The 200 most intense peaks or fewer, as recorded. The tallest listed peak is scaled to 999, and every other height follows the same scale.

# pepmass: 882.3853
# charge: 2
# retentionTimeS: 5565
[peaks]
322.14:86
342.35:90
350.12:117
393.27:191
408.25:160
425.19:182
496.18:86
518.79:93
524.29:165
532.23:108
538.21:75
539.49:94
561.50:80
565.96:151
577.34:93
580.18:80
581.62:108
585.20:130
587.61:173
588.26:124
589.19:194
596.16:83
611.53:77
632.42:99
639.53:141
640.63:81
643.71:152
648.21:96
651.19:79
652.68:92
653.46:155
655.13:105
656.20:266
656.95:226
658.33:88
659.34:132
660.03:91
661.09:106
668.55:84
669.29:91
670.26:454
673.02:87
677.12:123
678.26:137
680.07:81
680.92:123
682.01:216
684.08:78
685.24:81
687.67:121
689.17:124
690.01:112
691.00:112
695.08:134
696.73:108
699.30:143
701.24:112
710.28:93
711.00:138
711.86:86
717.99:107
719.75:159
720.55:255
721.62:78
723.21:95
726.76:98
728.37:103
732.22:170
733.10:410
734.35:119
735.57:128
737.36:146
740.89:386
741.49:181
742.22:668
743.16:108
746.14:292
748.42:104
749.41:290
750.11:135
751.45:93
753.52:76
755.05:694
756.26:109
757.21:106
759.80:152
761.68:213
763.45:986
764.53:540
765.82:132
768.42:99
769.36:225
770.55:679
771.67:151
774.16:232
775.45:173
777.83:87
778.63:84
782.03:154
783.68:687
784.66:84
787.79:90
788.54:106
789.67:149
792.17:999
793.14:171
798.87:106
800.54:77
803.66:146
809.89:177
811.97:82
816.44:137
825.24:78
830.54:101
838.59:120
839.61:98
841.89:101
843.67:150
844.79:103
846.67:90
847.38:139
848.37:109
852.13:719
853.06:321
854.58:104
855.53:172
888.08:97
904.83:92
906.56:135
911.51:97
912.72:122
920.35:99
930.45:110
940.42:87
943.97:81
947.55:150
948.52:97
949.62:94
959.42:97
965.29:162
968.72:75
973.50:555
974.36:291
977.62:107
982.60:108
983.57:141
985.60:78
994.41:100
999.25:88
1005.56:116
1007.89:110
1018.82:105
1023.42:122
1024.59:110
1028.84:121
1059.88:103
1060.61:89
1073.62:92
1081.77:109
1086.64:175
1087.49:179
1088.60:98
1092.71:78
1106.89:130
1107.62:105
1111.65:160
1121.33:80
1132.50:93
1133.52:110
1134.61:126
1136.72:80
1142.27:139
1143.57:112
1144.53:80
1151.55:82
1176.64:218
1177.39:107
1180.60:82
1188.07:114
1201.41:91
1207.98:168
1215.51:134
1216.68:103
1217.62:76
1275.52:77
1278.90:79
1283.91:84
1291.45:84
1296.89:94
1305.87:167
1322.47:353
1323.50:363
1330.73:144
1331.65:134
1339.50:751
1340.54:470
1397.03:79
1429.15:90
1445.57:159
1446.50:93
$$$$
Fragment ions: y3+ +WGY at 425.19, y4+ +Y at 588.26, y7+ +RND at 973.50, y8+ +I at 1086.64, y9+ +E at 1215.51, y11+ +DD at 1445.57, b5+ at 678.26, b7+ +IR at 947.55, b9+ +ND at 1176.64, b10+ +Y at 1339.50, b10++ at 670.26, b11++ +W at 763.45, b12++ +G at 792.17, b4-NH3+ at 532.23, b7+ 13C at 948.52, y7+ 13C at 974.36, y9+ 13C at 1216.68, b10+ 13C at 1340.54, y11+ 13C at 1446.50
Putative peptide: K[+43.0058]FDDEIRNDYWGY
Chance of being right: 0.80
Close rivals: [+43.0058]-KFDDEIRNDYWGY, probability 0.10
The fragments leave the site open.

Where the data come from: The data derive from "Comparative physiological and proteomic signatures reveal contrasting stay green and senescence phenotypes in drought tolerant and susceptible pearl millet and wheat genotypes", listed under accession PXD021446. Species listed for the study: Triticum aestivum and [Pennisetum] glaucum subsp. monodii. Experimental condition: extract: total protein, SDS-PAGE pre-fractionated, in-gel tryptic digest. Enzymatic digestion was performed using trypsin. The fragmentation method was CID, and the measurements were made on LTQ Orbitrap Elite. Fragments were measured at unit resolution, so match them within 0.5 m/z.